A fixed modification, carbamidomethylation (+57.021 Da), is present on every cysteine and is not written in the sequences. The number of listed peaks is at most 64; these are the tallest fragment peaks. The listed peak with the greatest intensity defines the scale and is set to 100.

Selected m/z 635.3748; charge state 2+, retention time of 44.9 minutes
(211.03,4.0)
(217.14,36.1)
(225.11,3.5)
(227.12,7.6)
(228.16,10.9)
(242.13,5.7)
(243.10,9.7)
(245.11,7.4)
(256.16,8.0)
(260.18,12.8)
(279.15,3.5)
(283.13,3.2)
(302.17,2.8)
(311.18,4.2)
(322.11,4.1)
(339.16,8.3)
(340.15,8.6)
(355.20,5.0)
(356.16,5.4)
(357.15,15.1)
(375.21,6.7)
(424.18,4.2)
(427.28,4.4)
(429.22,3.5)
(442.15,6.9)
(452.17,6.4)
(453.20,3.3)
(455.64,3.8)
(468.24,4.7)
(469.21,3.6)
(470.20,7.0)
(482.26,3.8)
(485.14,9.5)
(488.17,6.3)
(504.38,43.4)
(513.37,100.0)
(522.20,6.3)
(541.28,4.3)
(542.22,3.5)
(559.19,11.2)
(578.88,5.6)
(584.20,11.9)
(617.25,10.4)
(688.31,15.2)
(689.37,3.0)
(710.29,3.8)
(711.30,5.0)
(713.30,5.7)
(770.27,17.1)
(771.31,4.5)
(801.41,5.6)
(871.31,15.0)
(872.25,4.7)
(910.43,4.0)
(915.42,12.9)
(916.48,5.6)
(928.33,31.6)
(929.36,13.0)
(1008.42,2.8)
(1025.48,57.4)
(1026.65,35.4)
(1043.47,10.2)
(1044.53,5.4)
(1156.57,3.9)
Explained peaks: 260.18 -> y2; 375.21 -> y3; 488.17 -> y4; 559.19 -> y5; 688.31 -> y6; 801.41 -> y7; 915.42 -> y8; 1043.47 -> y9; 522.20 -> y9++; 1156.57 -> y10; 578.88 -> y10++; 227.12 -> b2; 355.20 -> b3; 469.21 -> b4; 711.30 -> b6; 242.13 -> y2-H2O; 243.10 -> y2-NH3; 357.15 -> y3-H2O; 470.20 -> y4-H2O; 541.28 -> y5-H2O; 1025.48 -> y9-H2O; 513.37 -> y9-H2O++; 452.17 -> b4-NH3; 689.37 -> y6 13C; 916.48 -> y8 13C; 1026.65 -> y9-H2O 13C; 1044.53 -> y9 13C
Match: ILQNIEALDLK [confident, 99%]
PTMs: none
Calculated mass: 1268.7340 Da
Backbone bonds with an ion: 9 of 10
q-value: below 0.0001
Order not shown by the fragments: L10-K11

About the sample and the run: Material from Bacillus subtilis subsp. subtilis NCIB 3610 = ATCC 6051 = DSM 10 was analysed. Enzymatic digestion was performed using trypsin. Precursors were fragmented using HCD. The fragment scans are low resolution (about ±0.5 m/z).